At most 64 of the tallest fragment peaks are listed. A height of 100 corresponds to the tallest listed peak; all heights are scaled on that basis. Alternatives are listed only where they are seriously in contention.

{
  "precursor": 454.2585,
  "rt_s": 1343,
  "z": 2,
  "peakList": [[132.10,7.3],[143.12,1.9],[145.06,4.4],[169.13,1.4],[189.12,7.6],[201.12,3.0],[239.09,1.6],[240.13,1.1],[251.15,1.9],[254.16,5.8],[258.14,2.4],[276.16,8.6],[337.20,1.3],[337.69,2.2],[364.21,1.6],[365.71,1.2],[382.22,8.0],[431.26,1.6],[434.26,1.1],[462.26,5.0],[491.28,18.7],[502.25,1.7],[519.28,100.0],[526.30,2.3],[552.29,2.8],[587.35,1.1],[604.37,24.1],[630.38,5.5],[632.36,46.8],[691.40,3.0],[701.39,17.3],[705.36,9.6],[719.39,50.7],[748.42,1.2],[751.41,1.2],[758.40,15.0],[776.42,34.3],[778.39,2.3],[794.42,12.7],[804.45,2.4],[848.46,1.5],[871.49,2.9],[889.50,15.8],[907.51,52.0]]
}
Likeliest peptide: RPQHLSGL (0.99)
Molecular formula: C39H66N14O11
Cleavages seen: 7 of 7
Source protein: RNA 3'-terminal phosphate cyclase (RTCA, O00442)
Species: Homo sapiens
Observed mass: 906.502 Da
Stretches of unproven order: none
Peak labels:
* 132.10 = y1
* 189.12 = y2
* 276.16 = y3
* 526.30 = y5
* 751.41 = y7
* 254.16 = b2
* 382.22 = b3
* 519.28 = b4
* 632.36 = b5
* 719.39 = b6
* 776.42 = b7
* 258.14 = y3-H2O
* 364.21 = b3-H2O
* 502.25 = b4-NH3
* 701.39 = b6-H2O
* 758.40 = b7-H2O
* 491.28 = a4
* 604.37 = a5
* 691.40 = a6
* 748.42 = a7
* 907.51 = p
* 145.06 = int SG
* 201.12 = int LS
* 251.15 = int HL

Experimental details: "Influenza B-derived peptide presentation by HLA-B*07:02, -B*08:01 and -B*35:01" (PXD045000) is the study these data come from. The sample originates from Homo sapiens. Sample details: strain: C1R.B*07:02; material: B-lymphoblastoid cells; genotype: transfected with HLA-B*07:02; treatment: uninfected; extract: HLA class I peptides immunopurified with W6/32 antibody; fraction: pool 2. The analysis was done without digesting the sample with a protease. The peptides were measured on Q Exactive.